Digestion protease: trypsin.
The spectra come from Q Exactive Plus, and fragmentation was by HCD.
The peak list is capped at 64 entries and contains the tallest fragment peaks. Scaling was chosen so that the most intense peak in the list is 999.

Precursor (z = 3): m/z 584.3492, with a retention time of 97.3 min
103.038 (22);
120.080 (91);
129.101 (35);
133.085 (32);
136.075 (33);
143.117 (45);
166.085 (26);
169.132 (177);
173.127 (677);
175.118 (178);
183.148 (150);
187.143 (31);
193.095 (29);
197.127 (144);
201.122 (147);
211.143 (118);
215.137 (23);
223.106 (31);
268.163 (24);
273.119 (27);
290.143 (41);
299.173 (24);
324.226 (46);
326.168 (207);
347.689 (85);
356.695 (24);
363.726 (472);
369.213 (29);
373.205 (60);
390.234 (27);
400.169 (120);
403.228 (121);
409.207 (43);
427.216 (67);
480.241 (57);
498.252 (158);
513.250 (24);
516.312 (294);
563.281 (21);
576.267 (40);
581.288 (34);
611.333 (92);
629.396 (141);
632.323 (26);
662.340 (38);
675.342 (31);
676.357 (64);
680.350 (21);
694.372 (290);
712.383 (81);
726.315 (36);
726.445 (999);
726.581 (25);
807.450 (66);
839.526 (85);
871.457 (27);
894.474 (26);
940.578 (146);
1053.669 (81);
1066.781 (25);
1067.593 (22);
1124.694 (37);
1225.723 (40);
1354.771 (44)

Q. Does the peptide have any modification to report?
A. The answer is no.

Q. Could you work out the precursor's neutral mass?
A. The neutral mass is 1750.026 Da, from (m/z − 1.00728) × 3.

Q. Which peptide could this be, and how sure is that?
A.
1. SIPVETALTLPLLIDR - confident, 99%

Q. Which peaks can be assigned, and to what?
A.
| m/z | ion |
|---|---|
| 726.445 | y6 |
| 173.127 | a2 |
| 363.726 | y6++ |
| 516.312 | y4 |
| 326.168 | internal PVE |
| 175.118 | y1 |
| 169.132 | internal PV-CO |
| 498.252 | internal PVETA |
| 183.148 | internal IP-CO |
| 201.122 | b2 |
| 940.578 | y8 |
| 197.127 | internal PV |
| 629.396 | y5 |
| 403.228 | y3 |
| 211.143 | internal IP |
| 611.333 | internal PVETAL |
| 839.526 | y7 |
| 1053.669 | y9 |
| 427.216 | internal PVET |
| 324.226 | internal LPL |
| 1354.771 | y12 |
| 290.143 | y2 |
| 1124.694 | y10 |
| 187.143 | internal LT-CO |
| 273.119 | y2-NH3 |
| 215.137 | internal LT |
| 680.350 | b7-H2O |

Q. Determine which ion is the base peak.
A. Ion y6 is the peak at m/z 726.445: the last 6 residues (PLLIDR), charge 1+.